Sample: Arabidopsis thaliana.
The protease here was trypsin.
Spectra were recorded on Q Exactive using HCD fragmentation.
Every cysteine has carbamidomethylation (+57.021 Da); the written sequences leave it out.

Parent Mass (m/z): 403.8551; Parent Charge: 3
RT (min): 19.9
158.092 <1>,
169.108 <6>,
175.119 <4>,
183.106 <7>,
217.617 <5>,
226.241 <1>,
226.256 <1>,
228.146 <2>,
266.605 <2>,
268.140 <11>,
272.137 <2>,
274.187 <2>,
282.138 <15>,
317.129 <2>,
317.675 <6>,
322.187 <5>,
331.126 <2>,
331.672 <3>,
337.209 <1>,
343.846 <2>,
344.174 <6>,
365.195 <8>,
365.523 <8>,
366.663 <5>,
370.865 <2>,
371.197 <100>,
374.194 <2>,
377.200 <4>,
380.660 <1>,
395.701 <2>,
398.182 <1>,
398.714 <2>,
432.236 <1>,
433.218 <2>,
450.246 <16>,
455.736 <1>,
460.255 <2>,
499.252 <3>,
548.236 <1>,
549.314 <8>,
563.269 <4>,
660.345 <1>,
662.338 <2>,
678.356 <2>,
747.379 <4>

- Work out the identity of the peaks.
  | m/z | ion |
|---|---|
| 158.092 | y1-NH3 |
| 175.119 | y1 |
| 183.106 | b3++ |
| 217.617 | b4-H3PO4++ |
| 228.146 | b2 |
| 266.605 | b4++ |
| 282.138 | b5-H3PO4++ |
| 322.187 | y2 |
| 331.126 | b5++ |
| 331.672 | b6-H3PO4++ |
| 337.209 | a3 |
| 371.197 | precursor-H3PO4+++ |
| 374.194 | y6-H3PO4++ |
| 380.660 | b6++ |
| 395.701 | b7-H3PO4++ |
| 398.182 | precursor-NH3+++ |
| 432.236 | y3-H2O |
| 433.218 | y3-NH3 |
| 450.246 | y3 |
| 549.314 | y4 |
| 563.269 | b5-H3PO4 |
| 660.345 | y5-H2O |
| 662.338 | b6-H3PO4 |
| 678.356 | y5 |
| 747.379 | y6-H3PO4 |

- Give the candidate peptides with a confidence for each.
  RAHS[Phospho]EVQFR
Assignment confidence: 99%
Lower-ranked matches: none in contention

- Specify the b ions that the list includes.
  b2, b3, b4, b5 and b6.

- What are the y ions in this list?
  y1, y2, y3, y4 and y5.

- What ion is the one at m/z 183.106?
  What appears at m/z 183.106 is b3++, namely the first 3 residues (RAH), charge 2+.